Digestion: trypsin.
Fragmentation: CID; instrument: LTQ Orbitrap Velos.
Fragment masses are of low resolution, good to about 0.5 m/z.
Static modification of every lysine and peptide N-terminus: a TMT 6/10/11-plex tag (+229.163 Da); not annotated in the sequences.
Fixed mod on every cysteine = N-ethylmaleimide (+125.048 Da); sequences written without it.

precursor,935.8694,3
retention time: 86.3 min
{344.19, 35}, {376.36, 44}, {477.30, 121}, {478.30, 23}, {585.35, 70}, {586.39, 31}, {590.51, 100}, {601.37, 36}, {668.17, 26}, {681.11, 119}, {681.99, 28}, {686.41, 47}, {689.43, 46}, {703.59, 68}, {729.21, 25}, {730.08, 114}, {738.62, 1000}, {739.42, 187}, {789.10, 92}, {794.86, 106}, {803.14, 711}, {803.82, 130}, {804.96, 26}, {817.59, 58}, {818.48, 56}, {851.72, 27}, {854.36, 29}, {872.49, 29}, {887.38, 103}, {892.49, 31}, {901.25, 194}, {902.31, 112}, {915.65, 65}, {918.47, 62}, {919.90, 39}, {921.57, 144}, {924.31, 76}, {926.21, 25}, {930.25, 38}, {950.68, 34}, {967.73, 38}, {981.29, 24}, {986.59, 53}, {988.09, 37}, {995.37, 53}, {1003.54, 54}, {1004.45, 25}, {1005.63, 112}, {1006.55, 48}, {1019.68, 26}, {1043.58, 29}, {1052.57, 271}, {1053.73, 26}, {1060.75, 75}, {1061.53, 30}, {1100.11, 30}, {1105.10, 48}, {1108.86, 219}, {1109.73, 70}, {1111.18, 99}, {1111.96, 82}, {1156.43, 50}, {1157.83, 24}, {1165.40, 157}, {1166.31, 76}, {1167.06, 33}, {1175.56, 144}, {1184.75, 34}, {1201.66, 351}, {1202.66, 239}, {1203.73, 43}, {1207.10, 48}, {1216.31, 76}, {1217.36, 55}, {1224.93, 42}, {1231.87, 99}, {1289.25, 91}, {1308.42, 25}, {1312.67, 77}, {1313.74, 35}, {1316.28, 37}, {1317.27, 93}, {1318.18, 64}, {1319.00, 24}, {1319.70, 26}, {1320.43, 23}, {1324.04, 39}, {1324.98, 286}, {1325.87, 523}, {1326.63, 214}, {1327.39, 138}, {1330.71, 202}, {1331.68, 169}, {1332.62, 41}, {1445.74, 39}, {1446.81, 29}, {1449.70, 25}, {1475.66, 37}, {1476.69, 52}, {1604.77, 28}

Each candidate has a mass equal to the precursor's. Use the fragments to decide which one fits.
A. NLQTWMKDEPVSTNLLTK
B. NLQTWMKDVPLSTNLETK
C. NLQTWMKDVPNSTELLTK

A, i.e. NLQTWMKDEPVSTNLLTK.

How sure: 99%
Ions assigned: {"376.36": "y1", "477.30": "y2", "590.51": "y3", "703.59": "y4", "817.59": "y5", "918.47": "y6", "1005.63": "y7", "1201.66": "y9", "601.37": "y9^2", "1330.71": "y10", "1445.74": "y11", "967.73": "y13^2", "1060.75": "y14^2", "1111.18": "y15^2", "1175.56": "y16^2", "1231.87": "y17^2", "344.19": "b1", "585.35": "b3", "872.49": "b5", "1003.54": "b6", "681.11": "b7^2", "1475.66": "b8", "738.62": "b8^2", "1604.77": "b9", "803.14": "b9^2", "901.25": "b11^2", "1108.86": "b15^2", "1165.40": "b16^2", "478.30": "y2 iso1", "586.39": "b3 iso1", "1004.45": "b6 iso1", "1006.55": "y7 iso1", "1202.66": "y9 iso1", "1331.68": "y10 iso1", "1446.81": "y11 iso1"}